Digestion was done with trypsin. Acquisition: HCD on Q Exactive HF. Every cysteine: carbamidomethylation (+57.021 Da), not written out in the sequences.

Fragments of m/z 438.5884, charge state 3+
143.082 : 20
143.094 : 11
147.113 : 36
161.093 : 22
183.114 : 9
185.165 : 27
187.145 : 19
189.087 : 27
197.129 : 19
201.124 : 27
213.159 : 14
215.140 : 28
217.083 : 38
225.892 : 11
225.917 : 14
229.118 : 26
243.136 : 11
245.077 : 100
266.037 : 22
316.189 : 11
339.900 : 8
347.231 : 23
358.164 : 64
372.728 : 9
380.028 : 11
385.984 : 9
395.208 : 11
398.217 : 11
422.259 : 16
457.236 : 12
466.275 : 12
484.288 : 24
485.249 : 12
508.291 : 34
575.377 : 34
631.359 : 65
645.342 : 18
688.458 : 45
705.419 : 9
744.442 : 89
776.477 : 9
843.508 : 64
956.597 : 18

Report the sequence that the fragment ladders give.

Precursor at m/z 438.5884 and 3+, hence neutral mass 1312.743 Da.

For the y series, read from the C-terminus and start from water plus a proton (19.018):
y1 147.113: +128.095 = K
y3 347.231: +200.118 = a gap that may be L/I + S, or T + V (this step gives no order)
y4 484.288: +137.057 = H
y5 631.359: +147.071 = F
y6 744.442: +113.083 = L/I
y7 843.508: +99.066 = V
y8 956.597: +113.089 = L/I
Between the last y ion and the whole peptide (MH+): 357.15 = a gap (residues unknown)

b-ion series, N-terminus onward, starting at 1.007 (a proton):
b2 229.118: +228.111 = a gap that may be D + L/I, or E + V, or M + P (this step gives no order)
b3 358.164: +129.046 = E

These steps get as far as <228.111>ELVLFH<200.118>K, leaving the gaps open. L is written for L/I.

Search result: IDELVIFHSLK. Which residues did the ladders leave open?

228.111: ID, 228.111 by calculation
200.118: SL, 200.116 by calculation
Whole peptide: calculated 1312.739 Da, measured 1312.743.

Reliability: confident
Annotated peaks: [(245.077, "int DE"), (744.442, "y6"), (631.359, "y5"), (358.164, "b3"), (843.508, "y7"), (217.083, "int DE-CO"), (147.113, "y1"), (215.140, "int EL-CO"), (185.165, "int LV-CO"), (201.124, "a2"), (229.118, "b2"), (484.288, "y4"), (347.231, "y3"), (956.597, "y8"), (422.259, "y7 2+"), (213.159, "int LV"), (485.249, "int IFHS"), (466.275, "y4-H2O"), (398.217, "int IFH"), (243.136, "int EL"), (372.728, "y6 2+")]